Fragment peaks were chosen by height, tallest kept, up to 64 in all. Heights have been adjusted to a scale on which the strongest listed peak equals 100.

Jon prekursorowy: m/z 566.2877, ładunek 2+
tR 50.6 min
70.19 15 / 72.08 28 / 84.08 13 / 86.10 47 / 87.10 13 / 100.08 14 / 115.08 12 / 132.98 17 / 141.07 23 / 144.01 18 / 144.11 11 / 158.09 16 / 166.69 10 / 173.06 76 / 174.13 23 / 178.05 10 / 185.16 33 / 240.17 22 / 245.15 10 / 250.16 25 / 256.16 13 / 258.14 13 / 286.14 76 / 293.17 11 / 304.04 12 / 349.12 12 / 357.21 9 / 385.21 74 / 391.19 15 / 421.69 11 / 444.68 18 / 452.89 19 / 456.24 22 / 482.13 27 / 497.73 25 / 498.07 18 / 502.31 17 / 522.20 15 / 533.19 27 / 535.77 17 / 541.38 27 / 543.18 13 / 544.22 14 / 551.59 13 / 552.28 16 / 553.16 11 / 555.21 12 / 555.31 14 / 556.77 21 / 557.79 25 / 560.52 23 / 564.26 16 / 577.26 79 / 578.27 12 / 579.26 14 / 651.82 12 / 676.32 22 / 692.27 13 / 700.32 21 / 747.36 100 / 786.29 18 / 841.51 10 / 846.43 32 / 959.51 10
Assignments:
72.08 imm V
86.10 imm L/I
158.09 y1-NH3
173.06 b1
258.14 a2
286.14 b2
357.21 a3
385.21 b3
391.19 y3
456.24 b4
555.31 b5
577.26 y5
676.32 y6
747.36 y7
846.43 y8
959.51 y9
Possible identities: {"[+43.0058]-ELVAVGETDR": "90%"}
Mods: carbamylation on the N-terminus
Formula: C46H78N14O19
Calculated monoisotopic mass: 1130.5568 Da
Error: +3.6 ppm
From protein: Cytochrome Fbr (hcpG, I3R3Y9)
Taxon: Haloferax mediterranei
Precursor neutral mass: 1130.561 Da
Order taken from the database: G6-E7, T8-R10

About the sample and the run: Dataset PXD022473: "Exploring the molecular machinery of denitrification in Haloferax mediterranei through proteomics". Biological source: Haloferax mediterranei ATCC 33500. The sample: strain: R-4 (ATCC 33500); material: membrane fraction (detergent micelles); genotype: wild type; treatment: anaerobic with 50 mM nitrate (denitrifying); time: 6 days anaerobic incubation; medium: 20% salt water with 0.5% yeast extract; extract: Triton X-100 solubilised membrane proteins; method: reversed-phase peptide LC, positive ESI QTOF, Auto MS/MS. The protease used was trypsin. For these spectra the fragmentation method was CID.